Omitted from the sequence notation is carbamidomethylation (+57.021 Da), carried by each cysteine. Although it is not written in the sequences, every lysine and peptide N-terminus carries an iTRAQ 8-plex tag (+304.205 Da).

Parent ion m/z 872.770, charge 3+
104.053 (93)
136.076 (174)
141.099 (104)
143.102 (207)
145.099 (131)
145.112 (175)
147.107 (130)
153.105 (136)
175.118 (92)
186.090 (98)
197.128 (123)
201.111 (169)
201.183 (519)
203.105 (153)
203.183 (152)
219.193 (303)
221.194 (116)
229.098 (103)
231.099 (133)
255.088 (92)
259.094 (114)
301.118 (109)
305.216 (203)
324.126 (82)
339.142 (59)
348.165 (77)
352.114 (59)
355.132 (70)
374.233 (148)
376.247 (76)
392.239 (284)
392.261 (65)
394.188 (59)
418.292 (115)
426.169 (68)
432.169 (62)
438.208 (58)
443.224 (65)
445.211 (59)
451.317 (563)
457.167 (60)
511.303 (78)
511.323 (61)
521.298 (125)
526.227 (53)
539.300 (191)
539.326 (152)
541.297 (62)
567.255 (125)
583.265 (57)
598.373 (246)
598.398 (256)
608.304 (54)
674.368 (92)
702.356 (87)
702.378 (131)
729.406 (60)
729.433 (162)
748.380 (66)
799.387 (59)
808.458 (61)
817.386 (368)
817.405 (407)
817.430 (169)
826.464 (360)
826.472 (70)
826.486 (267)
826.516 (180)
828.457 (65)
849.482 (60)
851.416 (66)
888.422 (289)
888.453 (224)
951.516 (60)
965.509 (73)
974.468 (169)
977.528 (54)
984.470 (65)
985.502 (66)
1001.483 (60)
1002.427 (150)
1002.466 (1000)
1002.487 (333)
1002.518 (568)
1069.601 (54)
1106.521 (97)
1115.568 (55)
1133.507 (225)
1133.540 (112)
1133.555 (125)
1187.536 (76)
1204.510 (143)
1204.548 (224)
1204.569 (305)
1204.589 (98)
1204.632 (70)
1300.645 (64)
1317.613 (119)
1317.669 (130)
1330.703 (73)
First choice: SFYDANMALTEENPMFK (0.99)
Chemical formula: C103[13C]14H178N26[15N]2O35S2; Monoisotopic mass: 2615.2861 Da; Stretches of unproven order: T10-N13
Assignments: y1 at 451.32 | b4 at 817.41 | b6 at 1002.49 | b8 at 1204.57 | b1 at 392.24 | y4 at 826.49 | y2 at 598.40 | b5 at 888.45 | intact tag at 305.22 | Y immonium at 136.08 | y3 at 729.43 | b2 at 539.33 | b3 at 702.38 | b9 at 1317.67 | b2-H2O at 521.30 | b7 at 1133.54 | internal DAN at 301.12 | M immonium at 104.05 | b8-NH3 at 1187.54 | internal FYD at 426.17 | b6-H2O at 984.47 | b9-NH3 at 1300.65 | a2 at 511.32 | b4-H2O at 799.39

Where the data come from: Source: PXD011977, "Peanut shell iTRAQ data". The sample material stems from Arachis hypogaea. Recorded for this sample: run type: fraction series; material: shell; extract: high-pH reversed-phase peptide fraction; itraq channels: mixed treatment conditions. Protein cleavage by trypsin. Spectra were acquired on TripleTOF 5600.